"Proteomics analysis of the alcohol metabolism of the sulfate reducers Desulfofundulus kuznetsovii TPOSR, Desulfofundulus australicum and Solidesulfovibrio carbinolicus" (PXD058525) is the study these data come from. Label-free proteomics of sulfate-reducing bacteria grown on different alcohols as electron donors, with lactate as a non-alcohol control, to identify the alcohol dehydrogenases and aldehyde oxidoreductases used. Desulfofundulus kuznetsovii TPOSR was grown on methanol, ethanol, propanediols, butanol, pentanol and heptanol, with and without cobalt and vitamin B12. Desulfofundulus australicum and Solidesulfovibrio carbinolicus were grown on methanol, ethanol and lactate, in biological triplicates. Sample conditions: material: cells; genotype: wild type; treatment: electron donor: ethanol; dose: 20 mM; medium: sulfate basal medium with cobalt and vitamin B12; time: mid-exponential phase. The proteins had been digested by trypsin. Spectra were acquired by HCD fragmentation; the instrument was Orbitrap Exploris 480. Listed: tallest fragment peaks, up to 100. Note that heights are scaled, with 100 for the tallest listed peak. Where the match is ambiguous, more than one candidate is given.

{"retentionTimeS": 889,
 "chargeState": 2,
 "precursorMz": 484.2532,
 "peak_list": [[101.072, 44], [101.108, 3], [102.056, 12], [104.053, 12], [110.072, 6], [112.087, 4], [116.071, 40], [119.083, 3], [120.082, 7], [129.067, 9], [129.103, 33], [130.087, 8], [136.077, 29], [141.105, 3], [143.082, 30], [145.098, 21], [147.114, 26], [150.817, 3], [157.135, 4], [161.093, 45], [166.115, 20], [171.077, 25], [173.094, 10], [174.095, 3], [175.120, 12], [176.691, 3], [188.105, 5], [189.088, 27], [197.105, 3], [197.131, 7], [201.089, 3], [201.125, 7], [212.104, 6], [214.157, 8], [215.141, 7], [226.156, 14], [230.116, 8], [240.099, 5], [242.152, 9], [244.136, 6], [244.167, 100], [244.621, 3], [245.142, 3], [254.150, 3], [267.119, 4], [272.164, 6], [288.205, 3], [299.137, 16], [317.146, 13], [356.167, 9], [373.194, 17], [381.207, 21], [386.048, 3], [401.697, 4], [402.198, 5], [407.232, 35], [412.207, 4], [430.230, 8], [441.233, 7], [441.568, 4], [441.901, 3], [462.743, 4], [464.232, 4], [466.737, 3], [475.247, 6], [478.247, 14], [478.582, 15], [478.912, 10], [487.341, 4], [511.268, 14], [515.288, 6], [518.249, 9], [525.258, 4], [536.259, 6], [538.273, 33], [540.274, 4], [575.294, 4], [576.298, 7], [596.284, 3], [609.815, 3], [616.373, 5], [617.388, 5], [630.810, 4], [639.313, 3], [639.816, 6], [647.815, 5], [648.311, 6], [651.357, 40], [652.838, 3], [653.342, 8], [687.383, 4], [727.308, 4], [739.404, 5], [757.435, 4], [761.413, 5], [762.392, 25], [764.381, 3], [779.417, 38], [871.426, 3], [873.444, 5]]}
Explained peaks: 147.114 = y1 +K; 244.167 = y2 +P; 407.232 = y3 +Y; 538.273 = y4 +M; 651.357 = y5 +I; 779.417 = y6 +Q; 189.088 = b2 +ST; 317.146 = b3 +Q; 430.230 = b4 +I; 129.103 = y1-H2O; 130.087 = y1-NH3; 226.156 = y2-H2O; 762.392 = y6-NH3; 171.077 = b2-H2O; 299.137 = b3-H2O; 161.093 = a2; 475.247 = p-H2O²⁺; 212.104 = internal TQ-H2O; 214.157 = internal QI-CO; 230.116 = internal TQ; 242.152 = internal QI; 373.194 = internal QIM; 536.259 = internal QIMY; 101.072 = immonium Q; 101.108 = immonium K; 104.053 = immonium M; 136.077 = immonium Y
Proposed peptides:
1. STQIMYPK: 0.99
Modified residues: none
Elemental formula: C43H70N10O13S
Matched intensity: 56%
Bond coverage: 6 of 7
Order not shown by the fragments: S1-T2